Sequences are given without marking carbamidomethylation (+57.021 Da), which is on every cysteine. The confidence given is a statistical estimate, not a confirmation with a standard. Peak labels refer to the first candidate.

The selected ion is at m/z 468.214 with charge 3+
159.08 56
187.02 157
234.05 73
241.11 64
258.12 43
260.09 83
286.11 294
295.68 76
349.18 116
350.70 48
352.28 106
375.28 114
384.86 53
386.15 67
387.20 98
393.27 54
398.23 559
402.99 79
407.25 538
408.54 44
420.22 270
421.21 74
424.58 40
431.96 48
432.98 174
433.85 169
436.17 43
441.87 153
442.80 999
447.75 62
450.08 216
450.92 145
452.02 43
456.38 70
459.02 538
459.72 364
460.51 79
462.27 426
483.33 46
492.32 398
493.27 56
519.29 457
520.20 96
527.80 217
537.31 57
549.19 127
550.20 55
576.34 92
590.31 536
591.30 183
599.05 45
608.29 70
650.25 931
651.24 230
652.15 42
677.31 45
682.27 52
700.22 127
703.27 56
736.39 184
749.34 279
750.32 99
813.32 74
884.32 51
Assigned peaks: y2 (234.05); y5++ (260.09); y6++ (295.68); y3 (349.18); b6++ (350.70); y7++ (352.28); b7-H2O++ (398.23); b7++ (407.25); y4 (420.22); y4 iso1 (421.21); b8++ (442.80); parent-H2O+++ (462.27); b9++ (492.32); y5 (519.29); y5 iso1 (520.20); b10++ (527.80); b11-H2O++ (576.34); y6 (590.31); y6 iso1 (591.30); b5 (599.05); b6-H2O (682.27); b6 (700.22); y7 (703.27); b7 (813.32); b8 (884.32)
Sequence: HCDGETLAVADSK - 0.99
Mods: only the fixed ones
Chemical formula: C56H91N17O23S
Order not shown by the fragments: H1-E5, S12-K13

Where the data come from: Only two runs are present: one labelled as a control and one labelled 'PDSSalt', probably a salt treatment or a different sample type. Digestion of the proteins employed trypsin. Fragmentation used: CID. Fragment m/z values are accurate only to about 0.5.